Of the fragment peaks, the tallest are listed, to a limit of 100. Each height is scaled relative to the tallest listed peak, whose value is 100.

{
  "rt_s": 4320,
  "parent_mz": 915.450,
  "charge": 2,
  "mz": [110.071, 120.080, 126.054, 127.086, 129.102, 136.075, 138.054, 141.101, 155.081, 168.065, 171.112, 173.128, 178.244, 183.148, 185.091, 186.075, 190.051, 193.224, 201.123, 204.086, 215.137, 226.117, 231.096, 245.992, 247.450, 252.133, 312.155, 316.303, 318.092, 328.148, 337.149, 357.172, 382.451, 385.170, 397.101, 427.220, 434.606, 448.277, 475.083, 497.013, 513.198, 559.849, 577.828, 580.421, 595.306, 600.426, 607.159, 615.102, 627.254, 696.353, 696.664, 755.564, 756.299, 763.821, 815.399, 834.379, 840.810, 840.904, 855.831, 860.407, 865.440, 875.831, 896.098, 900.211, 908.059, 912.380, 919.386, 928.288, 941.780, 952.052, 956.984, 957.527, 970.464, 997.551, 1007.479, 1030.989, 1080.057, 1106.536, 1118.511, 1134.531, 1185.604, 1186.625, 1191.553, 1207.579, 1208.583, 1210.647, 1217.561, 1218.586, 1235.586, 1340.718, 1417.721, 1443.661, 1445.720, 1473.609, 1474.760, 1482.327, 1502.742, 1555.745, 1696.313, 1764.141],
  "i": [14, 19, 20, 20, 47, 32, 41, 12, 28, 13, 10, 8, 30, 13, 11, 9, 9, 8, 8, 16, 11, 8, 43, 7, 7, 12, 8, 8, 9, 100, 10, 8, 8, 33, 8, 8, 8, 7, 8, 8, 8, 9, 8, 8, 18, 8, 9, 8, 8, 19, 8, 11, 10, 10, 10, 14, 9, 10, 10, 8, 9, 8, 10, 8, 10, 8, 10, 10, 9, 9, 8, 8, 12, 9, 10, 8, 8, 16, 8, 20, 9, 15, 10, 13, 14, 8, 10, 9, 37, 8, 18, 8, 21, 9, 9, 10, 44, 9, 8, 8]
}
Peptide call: DSDVEVYRAVTPLGPPD
Confidence: very likely
Mods: none
Chemical formula: C80H124N20O29
Cleavages seen: 6 of 16
Protein: HLA class II histocompatibility antigen, DQ beta 1 chain (HLA-DQB1, P01920)
Protein positions: 73-89
Observed mass: 1828.885 Da
Order taken from the database: D1-D3, V4-V10, P12-L13, P16-D17
Ions assigned:
m/z 136.075: Imm-Y
m/z 231.096: y2
m/z 252.133: internal-GPP
m/z 318.092: b3
m/z 328.148: y3
m/z 385.170: y4
m/z 595.306: y6
m/z 627.254: b6-H2O
m/z 696.353: y7
m/z 1106.536: a10
m/z 1134.531: b10
m/z 1235.586: b11
m/z 1417.721: a13
m/z 1445.720: b13
m/z 1502.742: b14

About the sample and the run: This sample is of Homo sapiens origin. HLA class I (W6/32) and class II (Tü39, L243) peptide complexes immunoaffinity purified from tissue; peptides analysed by reversed-phase nanoLC-MS/MS on LTQ Orbitrap, five technical replicates per sample; Proteome Discoverer search, unspecific cleavage, 5% FDR. Recorded for this sample: material: tumor tissue; clinical group: clear cell renal cell carcinoma; extract: HLA class II peptides (Tü39 and L243 immunoprecipitation). These are peptides measured without any protease digest. Spectra from LTQ Orbitrap, fragmentation method HCD.